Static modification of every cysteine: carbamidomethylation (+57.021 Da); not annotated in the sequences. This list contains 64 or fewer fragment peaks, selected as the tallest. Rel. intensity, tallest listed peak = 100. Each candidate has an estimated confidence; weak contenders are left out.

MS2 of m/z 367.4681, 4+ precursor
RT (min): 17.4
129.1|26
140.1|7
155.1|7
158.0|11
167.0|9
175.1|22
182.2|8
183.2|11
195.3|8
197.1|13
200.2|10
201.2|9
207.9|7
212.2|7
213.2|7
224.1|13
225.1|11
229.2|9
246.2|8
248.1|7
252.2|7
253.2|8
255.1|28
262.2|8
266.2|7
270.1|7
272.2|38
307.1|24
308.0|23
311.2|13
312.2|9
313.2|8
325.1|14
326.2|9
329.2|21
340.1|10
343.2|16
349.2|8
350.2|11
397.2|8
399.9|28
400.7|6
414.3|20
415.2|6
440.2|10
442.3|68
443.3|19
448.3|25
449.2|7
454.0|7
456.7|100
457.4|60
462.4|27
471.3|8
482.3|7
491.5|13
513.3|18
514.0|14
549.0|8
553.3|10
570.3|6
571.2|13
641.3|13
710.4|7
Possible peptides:
1) KAEIINAREVAPR (prob. 99%)
Mods: none; Calculated monoisotopic mass: 1465.8365 Da; Precursor mass error: +4.6 ppm; Intensity explained: 42%; Cleavages seen: 8 of 12; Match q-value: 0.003; Neutral mass: 1465.843 Da
Fragment annotation:
  175.1 y(1)
  182.2 b(2)-H2O
  200.2 b(2)
  255.1 y(2)-NH3
  272.2 y(2)
  311.2 b(3)-H2O
  329.2 b(3)
  343.2 y(3)
  399.9 y(7)^2
  414.3 a(4)
  442.3 y(4) or b(4)
  456.7 y(8)^2
  513.3 y(9)^2 or b(9)^2
  553.3 y(5)-H2O
  571.2 y(5)
  710.4 y(6)-NH3

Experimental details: Species: Sus scrofa domesticus. Sample conditions: strain: Duroc; material: seminal plasma extracellular vesicles; method: nano-LC C18, Orbitrap Fusion Lumos, positive mode, data-dependent acquisition. Protease for the digest: trypsin. Ion dissociation was performed by HCD. Fragments were measured at unit resolution, so match them within 0.5 m/z.